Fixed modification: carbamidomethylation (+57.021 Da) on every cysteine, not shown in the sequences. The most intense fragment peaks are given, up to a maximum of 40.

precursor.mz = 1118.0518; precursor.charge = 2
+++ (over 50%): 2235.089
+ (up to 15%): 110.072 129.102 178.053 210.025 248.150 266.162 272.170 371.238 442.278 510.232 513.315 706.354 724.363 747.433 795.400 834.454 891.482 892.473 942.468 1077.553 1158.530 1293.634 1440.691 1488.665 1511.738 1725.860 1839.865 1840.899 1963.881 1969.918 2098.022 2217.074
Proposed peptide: HKEDTLAFSEWGSPHAAVPR - 0.99
Mods: none; Elemental formula: C100H147N29O30; Calculated monoisotopic mass: 2234.0869 Da; Matched intensity: 89%; Backbone bonds with an ion: 15 of 19; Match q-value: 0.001; From protein: Pancreatic polypeptide prohormone (PPY, P01298); Species: Homo sapiens; Measured neutral mass: 2234.089 Da; Residues the ladder does not order: T5-L6, S9-E10, P14-H15, P19-R20
Fragment assignments: {"y2 +PR": 272.170, "y3 +V": 371.238, "y4 +A": 442.278, "y5 +A": 513.315, "y7 +PH": 747.433, "y8 +S": 834.454, "y9 +G": 891.482, "y10 +W": 1077.553, "y12 +SE": 1293.634, "y13 +F": 1440.691, "y14 +A": 1511.738, "y16 +TL": 1725.860, "y17 +D": 1840.899, "y18 +E": 1969.918, "y19 +K": 2098.022, "b2 +HK": 266.162, "b4 +ED": 510.232, "b6 +TL": 724.363, "b7 +A": 795.400, "b8 +F": 942.468, "b10 +SE": 1158.530, "b13 +WGS": 1488.665, "b2-H2O": 248.150, "b6-H2O": 706.354, "precursor": 2235.089, "Imm-H": 110.072}

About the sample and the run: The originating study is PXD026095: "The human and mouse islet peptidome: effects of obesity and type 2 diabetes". Species listed for the study: Homo sapiens and Mus musculus. These peptides were analyzed without prior protease digestion. MS used: Q Exactive.